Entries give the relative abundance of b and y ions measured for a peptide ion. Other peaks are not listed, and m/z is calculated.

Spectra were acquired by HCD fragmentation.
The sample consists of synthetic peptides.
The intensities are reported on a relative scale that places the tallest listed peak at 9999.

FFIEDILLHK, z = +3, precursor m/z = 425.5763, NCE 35
867.493 : 6147 <y7>; 738.451 : 4152 <y6>; 652.298 : 1263 <b5>; 623.424 : 1089 <y5>; 510.340 : 5341 <y4>; 490.792 : 931 <y8 2+>
408.228 : 1005 <b3>; 397.256 : 5414 <y3>; 295.144 : 6650 <b2>; 284.172 : 9999 <y2>; 147.113 : 1905 <y1>

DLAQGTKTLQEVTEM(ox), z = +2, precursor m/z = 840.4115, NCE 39
1056.568 : 362 <b10>; 928.510 : 480 <b9>; 815.426 : 973 <b8>; 714.378 : 187 <b7>; 586.283 : 443 <b6>; 485.235 : 460 <b5>
428.214 : 558 <b4>; 396.144 : 1527 <y3>; 300.155 : 1152 <b3>; 295.096 : 1551 <y2>; 229.118 : 3916 <b2>; 166.053 : 9999 <y1>

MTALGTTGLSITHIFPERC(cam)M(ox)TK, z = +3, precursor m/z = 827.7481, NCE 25
1175.598 : 724 <y21 2+>; 1125.074 : 2856 <y20 2+>; 1117.542 : 258 <b20 2+>; 1089.556 : 2444 <y19 2+>; 1084.491 : 377 <y8>; 1033.014 : 9999 <y18 2+>
1004.503 : 2722 <y17 2+>; 953.979 : 2912 <y16 2+>; 937.423 : 557 <y7>; 903.456 : 2717 <y15 2+>; 874.945 : 576 <y14 2+>; 818.403 : 1343 <y13 2+>
774.887 : 479 <y12 2+>; 718.345 : 398 <y11 2+>; 711.328 : 210 <y5>; 676.333 : 249 <b7>; 667.821 : 152 <y10 2+>; 575.286 : 319 <b6>
474.238 : 466 <b5>; 469.215 : 160 <y7 2+>; 417.217 : 1328 <b4>; 304.133 : 3696 <b3>; 233.095 : 1937 <b2>; 147.113 : 222 <y1>

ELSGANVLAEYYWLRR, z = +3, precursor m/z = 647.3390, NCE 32
1269.674 : 51 <y9>; 1156.590 : 150 <y8>; 1085.553 : 71 <y7>; 956.510 : 140 <y6>; 905.984 : 267 <y15 2+>; 855.457 : 28 <b9>
849.442 : 9999 <y14 2+>; 805.926 : 3803 <y13 2+>; 777.415 : 1803 <y12 2+>; 741.896 : 4855 <y11 2+>; 684.875 : 2226 <y10 2+>; 635.341 : 4067 <y9 2+>
578.799 : 1666 <y8 2+>; 543.280 : 366 <y7 2+>; 478.759 : 599 <y6 2+>; 444.304 : 37 <y3>; 397.227 : 54 <y5 2+>; 331.220 : 32 <y2>
243.134 : 625 <b2>; 175.119 : 742 <y1>

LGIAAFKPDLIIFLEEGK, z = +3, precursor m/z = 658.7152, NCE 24
1273.704 : 728 <y11>; 1252.766 : 427 <b12>; 1139.682 : 3474 <b11>; 1026.598 : 3586 <b10>; 948.540 : 580 <y8>; 931.027 : 3203 <y17 2+>
914.516 : 302 <b17 2+>; 913.514 : 539 <b9>; 902.516 : 1343 <y16 2+>; 845.974 : 9999 <y15 2+>; 835.456 : 6772 <y7>; 810.456 : 5795 <y14 2+>
774.937 : 2485 <y13 2+>; 756.963 : 276 <b14 2+>; 722.372 : 9657 <y6>; 701.403 : 1451 <y12 2+>; 700.421 : 788 <b13 2+>; 637.356 : 648 <y11 2+>
626.887 : 2215 <b12 2+>; 575.304 : 4270 <y5>; 573.340 : 1935 <b6>; 570.345 : 2311 <b11 2+>; 513.803 : 1402 <b10 2+>; 474.774 : 639 <y8 2+>
462.219 : 2145 <y4>; 457.261 : 186 <b9 2+>; 426.271 : 1163 <b5>; 418.232 : 4113 <y7 2+>; 361.690 : 1568 <y6 2+>; 355.234 : 2001 <b4>
333.177 : 691 <y3>; 288.155 : 90 <y5 2+>; 284.197 : 3269 <b3>; 204.134 : 708 <y2>; 171.113 : 1247 <b2>; 147.113 : 351 <y1>

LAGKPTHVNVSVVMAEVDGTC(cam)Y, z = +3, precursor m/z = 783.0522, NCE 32
1433.793 : 410 <b14>; 1302.753 : 1621 <b13>; 1203.684 : 1261 <b12>; 1104.616 : 527 <b11>; 1017.584 : 865 <b10>; 1003.522 : 341 <b20 2+>
918.516 : 611 <b9>; 866.974 : 849 <b17 2+>; 817.440 : 4021 <b16 2+>; 804.473 : 1027 <b8>; 752.919 : 4050 <b15 2+>; 717.400 : 4560 <b14 2+>
714.276 : 529 <y6>; 705.404 : 550 <b7>; 651.880 : 9291 <b13 2+>; 615.208 : 669 <y5>; 602.346 : 4936 <b12 2+>; 552.812 : 3183 <b11 2+>
509.296 : 1246 <b10 2+>; 459.761 : 1715 <b9 2+>; 443.159 : 551 <y3>; 342.112 : 9999 <y2>; 242.150 : 363 <b3>; 185.128 : 1489 <b2>
182.081 : 1898 <y1>

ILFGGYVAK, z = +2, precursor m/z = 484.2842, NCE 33
854.477 : 2101 <y8>; 741.393 : 9999 <y7>; 651.350 : 35 <b6>; 594.325 : 3869 <y6>; 537.303 : 772 <y5>; 480.282 : 350 <y4>
427.742 : 33 <y8 2+>; 371.200 : 268 <y7 2+>; 317.218 : 1571 <y3>; 227.175 : 2641 <b2>; 218.150 : 1686 <y2>; 147.113 : 542 <y1>

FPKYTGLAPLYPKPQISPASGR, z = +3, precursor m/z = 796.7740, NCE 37
1581.875 : 176 <y15>; 1510.838 : 1487 <y14>; 1413.785 : 255 <y13>; 1300.701 : 665 <y12>; 1251.677 : 288 <b11>; 1137.637 : 5200 <y11>
1088.614 : 373 <b10>; 1072.597 : 182 <y20 2+>; 1040.585 : 821 <y10>; 1008.549 : 374 <y19 2+>; 927.018 : 402 <y18 2+>; 912.490 : 9999 <y9>
878.477 : 1355 <b8>; 876.494 : 367 <y17 2+>; 815.437 : 803 <y8>; 807.440 : 465 <b7>; 791.441 : 445 <y15 2+>; 755.922 : 1191 <y14 2+>
694.356 : 244 <b6>; 687.378 : 1954 <y7>; 650.854 : 460 <y12 2+>; 574.294 : 2098 <y6>; 569.322 : 938 <y11 2+>; 536.287 : 820 <b4>
520.796 : 426 <y10 2+>; 488.269 : 558 <b9 2+>; 487.262 : 1498 <y5>; 456.749 : 1557 <y9 2+>; 408.222 : 221 <y8 2+>; 404.224 : 117 <b7 2+>
373.223 : 858 <b3>; 344.193 : 195 <y7 2+>; 319.172 : 224 <y3>; 319.171 : 224 <b5 2+>; 245.128 : 915 <b2>; 244.135 : 124 <y5 2+>
232.140 : 177 <y2>; 175.119 : 754 <y1>

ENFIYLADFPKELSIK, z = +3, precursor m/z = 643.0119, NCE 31
1423.783 : 387 <y12>; 1260.720 : 1062 <y11>; 1147.636 : 3640 <y10>; 1076.599 : 1864 <y9>; 961.572 : 1598 <y8>; 842.471 : 1015 <y14 2+>
814.503 : 4055 <y7>; 768.937 : 2259 <y13 2+>; 717.451 : 446 <y6>; 712.395 : 9999 <y12 2+>; 630.864 : 5209 <y11 2+>; 589.356 : 424 <y5>
574.322 : 4382 <y10 2+>; 538.803 : 724 <y9 2+>; 504.245 : 94 <b4>; 481.289 : 1203 <y8 2+>; 460.313 : 617 <y4>; 407.755 : 630 <y7 2+>
391.161 : 1472 <b3>; 359.229 : 73 <y6 2+>; 347.229 : 563 <y3>; 260.197 : 530 <y2>; 244.093 : 3313 <b2>; 147.113 : 1466 <y1>

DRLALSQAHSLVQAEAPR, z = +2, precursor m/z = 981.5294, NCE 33
1393.718 : 550 <y13>; 1306.686 : 205 <y12>; 1291.712 : 291 <b12>; 1192.643 : 254 <b11>; 1178.628 : 787 <y11>; 1107.591 : 1048 <y10>
1079.559 : 152 <b10>; 992.527 : 427 <b9>; 970.532 : 1157 <y9>; 924.016 : 9999 <y17 2+>; 883.500 : 413 <y8>; 855.468 : 416 <b8>
845.965 : 1136 <y16 2+>; 845.947 : 1136 <b16 2+>; 810.429 : 1105 <b15 2+>; 789.423 : 165 <y15 2+>; 784.431 : 330 <b7>; 770.416 : 442 <y7>
753.905 : 135 <y14 2+>; 745.907 : 651 <b14 2+>; 710.389 : 931 <b13 2+>; 697.363 : 315 <y13 2+>; 671.347 : 573 <y6>; 656.373 : 109 <b6>
646.359 : 877 <b12 2+>; 596.825 : 713 <b11 2+>; 569.341 : 320 <b5>; 554.299 : 235 <y10 2+>; 543.289 : 455 <y5>; 540.283 : 929 <b10 2+>
496.767 : 331 <b9 2+>; 472.251 : 299 <y4>; 456.257 : 229 <b4>; 385.219 : 224 <b3>; 343.209 : 2917 <y3>; 272.172 : 1133 <y2>
272.135 : 551 <b2>; 175.119 : 1078 <y1>

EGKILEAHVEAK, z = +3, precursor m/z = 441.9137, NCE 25
896.484 : 898 <y8>; 783.400 : 1916 <y7>; 741.414 : 790 <b7>; 670.377 : 1533 <b6>; 654.357 : 2086 <y6>; 597.846 : 1301 <y11 2+>
589.314 : 4423 <b11 2+>; 583.320 : 2590 <y5>; 569.335 : 1221 <y10 2+>; 553.796 : 4248 <b10 2+>; 541.334 : 571 <b5>; 505.287 : 4985 <y9 2+>
489.274 : 916 <b9 2+>; 448.745 : 5908 <y8 2+>; 446.261 : 6293 <y4>; 439.740 : 2324 <b8 2+>; 428.250 : 977 <b4>; 392.203 : 1028 <y7 2+>
347.193 : 1455 <y3>; 327.682 : 9999 <y6 2+>; 315.166 : 440 <b3>; 292.164 : 4160 <y5 2+>; 218.150 : 8827 <y2>; 187.071 : 98 <b2>
147.113 : 2563 <y1>

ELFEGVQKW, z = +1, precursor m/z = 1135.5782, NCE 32
1006.536 : 812 <y8>; 931.488 : 861 <b8>; 893.452 : 3357 <y7>; 803.393 : 2285 <b7>; 746.383 : 3069 <y6>; 675.335 : 6386 <b6>
617.341 : 7079 <y5>; 576.266 : 6728 <b5>; 560.319 : 1462 <y4>; 519.245 : 2759 <b4>; 461.251 : 6684 <y3>; 390.202 : 4375 <b3>
333.192 : 9999 <y2>; 243.134 : 5800 <b2>; 205.097 : 575 <y1>

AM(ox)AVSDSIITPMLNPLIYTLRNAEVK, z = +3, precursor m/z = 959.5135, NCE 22
1416.821 : 116 <y12>; 1329.730 : 1005 <y24 2+>; 1294.212 : 801 <y23 2+>; 1244.678 : 5024 <y22 2+>; 1233.585 : 190 <b12>; 1201.162 : 1576 <y21 2+>
1143.648 : 1926 <y20 2+>; 1100.132 : 1564 <y19 2+>; 1093.600 : 116 <y9>; 1043.590 : 9999 <y18 2+>; 1005.492 : 1318 <b10>; 987.048 : 6967 <y17 2+>
936.524 : 7621 <y16 2+>; 904.444 : 1612 <b9>; 791.360 : 2534 <b8>; 765.936 : 212 <y13 2+>; 708.914 : 193 <y12 2+>; 678.276 : 912 <b7>
591.244 : 926 <b6>; 476.217 : 644 <b5>; 389.185 : 3139 <b4>; 375.224 : 104 <y3>; 290.117 : 2676 <b3>; 246.181 : 279 <y2>
219.080 : 1095 <b2>; 147.113 : 111 <y1>